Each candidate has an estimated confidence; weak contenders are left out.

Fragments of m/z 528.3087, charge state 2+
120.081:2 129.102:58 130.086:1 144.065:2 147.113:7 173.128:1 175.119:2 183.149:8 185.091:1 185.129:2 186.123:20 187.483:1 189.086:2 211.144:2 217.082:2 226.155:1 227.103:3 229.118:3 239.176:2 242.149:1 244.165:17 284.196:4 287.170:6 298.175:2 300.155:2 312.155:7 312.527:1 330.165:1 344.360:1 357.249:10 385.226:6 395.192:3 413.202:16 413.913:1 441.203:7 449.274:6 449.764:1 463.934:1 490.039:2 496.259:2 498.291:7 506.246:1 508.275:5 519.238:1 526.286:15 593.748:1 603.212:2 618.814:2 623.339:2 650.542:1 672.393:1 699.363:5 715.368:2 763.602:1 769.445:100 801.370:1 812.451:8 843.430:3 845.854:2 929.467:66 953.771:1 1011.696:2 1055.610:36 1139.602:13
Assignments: 147.113: y1 +K | 244.165: y2 +P | 357.249: y3 +L | 672.393: y6 +SLD | 769.445: y7 +P | 385.226: y7^2 | 449.274: y8^2 +K | 287.170: b3 +TGK | 699.363: b7 | 812.451: b8 +L | 129.102: y1-H2O | 130.086: y1-NH3 | 226.155: y2-H2O | 1055.610: p | 298.175: int. PSL | 413.202: int. PSLD | 526.286: int. PSLDL | 623.339: int. PSLDLP
Best match: TGKPSLDLPK
Assignment confidence: very strong
Modified residues: none; Theoretical neutral mass: 1054.6023 Da; Share of listed intensity explained: 60%

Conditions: This one is from Arabidopsis thaliana. The sample: strain: Col-0; extract: anti-YFP co-immunoprecipitate. Cleaved with trypsin. Instrument | Q Exactive. Peaks come from MaxQuant's processed lists, in which most multiply charged fragments are given as 1+.